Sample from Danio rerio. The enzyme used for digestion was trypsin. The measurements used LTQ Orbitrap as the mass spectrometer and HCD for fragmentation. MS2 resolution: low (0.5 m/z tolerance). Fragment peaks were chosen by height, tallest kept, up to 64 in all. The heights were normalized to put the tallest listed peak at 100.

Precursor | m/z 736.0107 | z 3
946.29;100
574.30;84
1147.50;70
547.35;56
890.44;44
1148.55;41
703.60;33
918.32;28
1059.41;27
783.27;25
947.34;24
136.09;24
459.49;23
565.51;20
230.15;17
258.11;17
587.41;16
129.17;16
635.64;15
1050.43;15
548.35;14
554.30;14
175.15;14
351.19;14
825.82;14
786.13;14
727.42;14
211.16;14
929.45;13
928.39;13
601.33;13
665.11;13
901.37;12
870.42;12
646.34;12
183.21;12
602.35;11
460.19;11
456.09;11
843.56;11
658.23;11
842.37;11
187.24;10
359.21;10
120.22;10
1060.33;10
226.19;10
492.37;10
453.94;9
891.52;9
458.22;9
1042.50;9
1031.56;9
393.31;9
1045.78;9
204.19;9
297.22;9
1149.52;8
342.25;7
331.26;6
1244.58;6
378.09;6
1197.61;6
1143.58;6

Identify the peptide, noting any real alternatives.
SVDDHDNYIPC[Carbamidomethyl]TLEPVFGK
Confidence in the match: 0.99

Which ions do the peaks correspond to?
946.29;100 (b8)
574.30;84 (y10++)
1147.50;70 (y10)
547.35;56 (y5)
890.44;44 (y8)
1148.55;41 (y10 13C)
703.60;33 (?)
918.32;28 (a8)
1059.41;27 (b9)
783.27;25 (b7)
947.34;24 (b8 13C)
136.09;24 (immonium Y)
459.49;23 (?)
565.51;20 (?)
230.15;17 (?)
258.11;17 (?)
587.41;16 (?)
129.17;16 (y1-H2O)
635.64;15 (y16+++)
1050.43;15 (y9)
548.35;14 (y5 13C)
554.30;14 (b5)
175.15;14 (?)
351.19;14 (y3)
825.82;14 (?)
786.13;14 (?)
727.42;14 (?)
211.16;14 (?)
929.45;13 (?)
928.39;13 (b16++ or b8-H2O)
601.33;13 (?)
665.11;13 (?)
901.37;12 (?)
870.42;12 (?)
646.34;12 (?)
183.21;12 (?)
602.35;11 (?)
460.19;11 (?)
456.09;11 (?)
843.56;11 (?)
658.23;11 (?)
842.37;11 (?)
187.24;10 (?)
359.21;10 (?)
120.22;10 (?)
1060.33;10 (b9 13C)
226.19;10 (?)
492.37;10 (?)
453.94;9 (?)
891.52;9 (y8 13C)
458.22;9 (?)
1042.50;9 (?)
1031.56;9 (?)
393.31;9 (?)
1045.78;9 (?)
204.19;9 (y2)
297.22;9 (?)
1149.52;8 (?)
342.25;7 (?)
331.26;6 (?)
1244.58;6 (?)
378.09;6 (?)
1197.61;6 (?)
1143.58;6 (?)

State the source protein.
Dysferlin isoform X1 (dysf, A0A8M9QH25), residues 1644 to 1662.

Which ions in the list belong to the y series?
y2, y3, y5, y8, y9, y10 and y16.

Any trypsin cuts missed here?
Zero missed sites.

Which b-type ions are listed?
b5, b7, b8 and b9.